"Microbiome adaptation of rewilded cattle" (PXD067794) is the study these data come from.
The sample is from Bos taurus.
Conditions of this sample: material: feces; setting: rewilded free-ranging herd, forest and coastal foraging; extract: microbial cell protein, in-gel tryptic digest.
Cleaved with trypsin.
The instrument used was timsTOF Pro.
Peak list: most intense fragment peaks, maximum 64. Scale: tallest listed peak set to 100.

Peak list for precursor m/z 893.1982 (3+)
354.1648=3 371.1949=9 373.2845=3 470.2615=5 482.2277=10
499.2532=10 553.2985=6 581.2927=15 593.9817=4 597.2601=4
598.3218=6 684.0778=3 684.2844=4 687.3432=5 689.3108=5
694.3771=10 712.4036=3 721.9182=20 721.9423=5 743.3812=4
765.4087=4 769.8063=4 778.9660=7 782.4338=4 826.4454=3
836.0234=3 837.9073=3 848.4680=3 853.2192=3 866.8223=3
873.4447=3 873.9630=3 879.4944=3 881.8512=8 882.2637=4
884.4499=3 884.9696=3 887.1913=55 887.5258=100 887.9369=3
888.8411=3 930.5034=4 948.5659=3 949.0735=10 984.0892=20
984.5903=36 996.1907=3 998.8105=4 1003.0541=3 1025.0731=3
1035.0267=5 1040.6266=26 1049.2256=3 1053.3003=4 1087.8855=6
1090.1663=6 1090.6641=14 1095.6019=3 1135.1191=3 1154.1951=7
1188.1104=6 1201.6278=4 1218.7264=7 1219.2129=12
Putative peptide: QLEQVIAINLLPSRDIQYLPLIK
Reliability: good, 90%
Mods: none | Molecular formula: C124H209N31O34 | Calculated monoisotopic mass: 2676.5578 Da | Precursor mass error: +5.6 ppm | Share of listed intensity explained: 68% | Bonds covered: 8 of 22 | Source protein: Fibrinogen alpha chain (FGA, P02672) | Protein positions: 206-228 | Species: Bos taurus | Neutral mass: 2676.573 Da | Residues the ladder does not order: Q1-L2, I8-L11, P12-P20, L21-K23
Peaks accounted for: 354.16 b3-NH3; 371.19 b3; 373.28 y3; 470.26 int LEQV; 482.23 b4-NH3; 499.25 b4; 581.29 b5-NH3; 598.32 b5; 694.38 b6-NH3; 721.92 y12^2; 765.41 b7-NH3; 782.43 b7; 887.19 prec-H2O^3; 887.53 prec-NH3^3; 948.57 y16^2; 984.09 y17^2; 984.59 y17^2 M+1; 1040.63 y18^2; 1090.17 y19^2; 1090.66 y19^2 M+1; 1095.60 b19-H2O^2; 1154.20 y20^2; 1218.73 y21^2